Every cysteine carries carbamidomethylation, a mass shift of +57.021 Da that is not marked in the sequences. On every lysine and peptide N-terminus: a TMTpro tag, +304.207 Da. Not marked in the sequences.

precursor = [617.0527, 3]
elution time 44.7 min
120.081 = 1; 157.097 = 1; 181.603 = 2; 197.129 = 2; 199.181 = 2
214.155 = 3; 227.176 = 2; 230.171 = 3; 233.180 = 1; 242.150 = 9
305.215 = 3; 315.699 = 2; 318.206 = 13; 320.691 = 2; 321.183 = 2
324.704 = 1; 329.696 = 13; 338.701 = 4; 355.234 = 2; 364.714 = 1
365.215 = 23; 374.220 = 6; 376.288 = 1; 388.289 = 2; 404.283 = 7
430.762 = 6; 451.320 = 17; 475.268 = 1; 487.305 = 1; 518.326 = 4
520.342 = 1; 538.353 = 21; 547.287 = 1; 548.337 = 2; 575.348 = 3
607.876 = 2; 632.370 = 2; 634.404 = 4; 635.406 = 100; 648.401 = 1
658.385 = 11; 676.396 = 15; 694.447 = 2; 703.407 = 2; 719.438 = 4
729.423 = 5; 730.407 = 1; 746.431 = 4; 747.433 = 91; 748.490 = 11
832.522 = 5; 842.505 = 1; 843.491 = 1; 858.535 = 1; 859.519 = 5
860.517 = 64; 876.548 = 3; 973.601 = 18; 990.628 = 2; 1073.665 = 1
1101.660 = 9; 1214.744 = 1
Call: VNGTAIIQLPSK (0.99)
PTMs: only the fixed ones; Monoisotopic mass: 1848.1330 Da; Precursor error: +1.8 ppm; Explained intensity: 82%; From protein: Large ribosomal subunit protein uL2m (Mrpl2, Q9D773); Taxon: Mus musculus; Precursor neutral mass: 1848.136 Da
Interpreted peaks: 199.181: internal II-CO, 214.155: internal IQ-CO, 227.176: internal II, 242.150: internal IQ, 305.215: intact tag, 318.206: y3++, 355.234: internal IIQ, 376.288: a1, 404.283: b1, 451.320: y1, 518.326: b2, 520.342: y2-H2O, 538.353: y2, 575.348: b3, 635.406: y3, 648.401: a4, 658.385: b4-H2O, 676.396: b4, 719.438: a5, 729.423: b5-H2O, 730.407: b5-NH3, 747.433: b5, 748.490: y4, 832.522: a6, 842.505: b6-H2O, 843.491: b6-NH3, 858.535: y5-H2O, 859.519: y5-NH3, 860.517: b6, 876.548: y5, 973.601: b7, 1073.665: a8, 1101.660: b8, 1214.744: b9

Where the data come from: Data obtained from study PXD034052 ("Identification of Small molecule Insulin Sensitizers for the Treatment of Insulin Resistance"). The sample was sourced from Mus musculus. Sample conditions: multiplex: pooled TMTpro-16plex channels of mixed experimental conditions. Protease for the digest: trypsin. These are HCD spectra acquired on Orbitrap Eclipse.